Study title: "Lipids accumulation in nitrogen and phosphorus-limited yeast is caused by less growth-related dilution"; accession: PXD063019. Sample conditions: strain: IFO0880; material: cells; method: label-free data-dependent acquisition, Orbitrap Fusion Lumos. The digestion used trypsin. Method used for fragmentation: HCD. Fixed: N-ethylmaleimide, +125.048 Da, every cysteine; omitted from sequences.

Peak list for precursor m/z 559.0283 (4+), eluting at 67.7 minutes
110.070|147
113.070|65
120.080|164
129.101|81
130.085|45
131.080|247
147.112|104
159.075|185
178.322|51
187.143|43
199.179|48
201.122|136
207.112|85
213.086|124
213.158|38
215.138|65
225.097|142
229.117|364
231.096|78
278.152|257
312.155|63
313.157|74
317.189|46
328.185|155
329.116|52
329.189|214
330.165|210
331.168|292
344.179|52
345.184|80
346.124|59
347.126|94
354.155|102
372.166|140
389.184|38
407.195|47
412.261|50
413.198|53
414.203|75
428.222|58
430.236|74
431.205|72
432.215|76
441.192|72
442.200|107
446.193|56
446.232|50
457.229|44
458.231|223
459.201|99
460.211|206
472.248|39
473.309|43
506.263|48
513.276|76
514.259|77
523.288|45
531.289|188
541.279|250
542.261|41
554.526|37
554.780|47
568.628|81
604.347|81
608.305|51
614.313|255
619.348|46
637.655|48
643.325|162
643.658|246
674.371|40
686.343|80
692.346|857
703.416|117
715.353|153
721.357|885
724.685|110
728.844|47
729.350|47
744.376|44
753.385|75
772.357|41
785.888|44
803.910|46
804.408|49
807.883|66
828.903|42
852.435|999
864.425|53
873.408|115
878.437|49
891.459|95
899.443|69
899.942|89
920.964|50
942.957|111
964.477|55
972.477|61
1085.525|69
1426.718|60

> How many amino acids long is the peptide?
Residues: 19.

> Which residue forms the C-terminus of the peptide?
Lysine (K).

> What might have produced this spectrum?
1. ASFSHPTFERPIEDIVEMK [0.99]

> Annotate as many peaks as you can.
110.070: immonium H | 120.080: immonium F | 129.101: y1-H2O | 130.085: y1-NH3 | 131.080: a2 | 147.112: y1 | 159.075: b2 | 201.122: internal DI-CO | 213.158: internal IV | 225.097: internal SH | 229.117: internal DI | 278.152: y2 | 328.185: internal DIV | 354.155: internal FSH-H2O | 372.166: internal FSH | 389.184: y3-H2O | 407.195: y3 | 432.215: y7++ | 457.229: internal EDIV | 459.201: internal SFSH | 506.263: y4 | 554.526: precursor-H2O++++ | 554.780: precursor-H2O++++ isotope | 568.628: y14+++ | 614.313: y15+++ | 619.348: y5 | 643.325: y16+++ | 643.658: y16+++ isotope | 692.346: y17+++ | 721.357: y18+++ | 744.376: y12-H2O++ | 753.385: y12++ | 803.910: y13++ | 804.408: y13++ isotope | 807.883: b14++ | 852.435: y14++ | 864.425: b15++ | 920.964: y15++ | 964.477: y16++

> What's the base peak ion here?
m/z: 852.435 | Ion: y14++ | Description: the last 14 residues (PTFERPIEDIVEMK), charge 2+